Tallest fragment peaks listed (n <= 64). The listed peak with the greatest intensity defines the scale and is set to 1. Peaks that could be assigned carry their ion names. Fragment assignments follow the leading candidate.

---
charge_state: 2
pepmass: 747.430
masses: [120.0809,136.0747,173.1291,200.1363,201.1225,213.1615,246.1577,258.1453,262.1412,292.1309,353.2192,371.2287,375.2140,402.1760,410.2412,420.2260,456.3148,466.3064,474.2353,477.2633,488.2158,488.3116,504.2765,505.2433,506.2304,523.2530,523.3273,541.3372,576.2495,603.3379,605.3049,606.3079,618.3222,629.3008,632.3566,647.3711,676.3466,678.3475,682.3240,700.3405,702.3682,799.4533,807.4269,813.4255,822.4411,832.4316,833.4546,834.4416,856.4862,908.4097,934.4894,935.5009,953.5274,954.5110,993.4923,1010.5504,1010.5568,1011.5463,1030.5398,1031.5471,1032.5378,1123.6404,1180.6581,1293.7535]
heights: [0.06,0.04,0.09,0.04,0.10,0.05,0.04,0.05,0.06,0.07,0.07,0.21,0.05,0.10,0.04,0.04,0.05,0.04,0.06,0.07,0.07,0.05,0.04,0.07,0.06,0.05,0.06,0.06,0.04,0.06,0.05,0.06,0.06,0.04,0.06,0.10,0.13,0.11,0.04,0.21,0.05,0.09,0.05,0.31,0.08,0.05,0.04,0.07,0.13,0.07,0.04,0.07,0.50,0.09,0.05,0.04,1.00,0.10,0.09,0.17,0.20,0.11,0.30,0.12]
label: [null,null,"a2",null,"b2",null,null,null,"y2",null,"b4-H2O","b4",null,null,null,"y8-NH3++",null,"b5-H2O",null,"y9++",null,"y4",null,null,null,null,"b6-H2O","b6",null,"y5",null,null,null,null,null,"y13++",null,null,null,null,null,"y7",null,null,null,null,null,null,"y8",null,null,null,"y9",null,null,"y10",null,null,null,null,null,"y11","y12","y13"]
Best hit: TVLGIGPGPVDLIDK
Conf.: near certain
Elemental formula: C68H116N16O21
Monoisotopic mass: 1492.8501 Da
Bonds covered: 10 of 14
Taxon: Sus scrofa
Precursor neutral mass: 1492.845 Da
Order not fixed by the main ion series: T1-V2, P9-V10, D14-K15

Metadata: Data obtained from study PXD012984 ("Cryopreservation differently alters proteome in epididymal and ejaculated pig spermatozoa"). The biological material was derived from Sus scrofa domesticus. Sample conditions: material: spermatozoa. Enzymatic digestion was performed using trypsin. Spectra were acquired on TripleTOF 5600.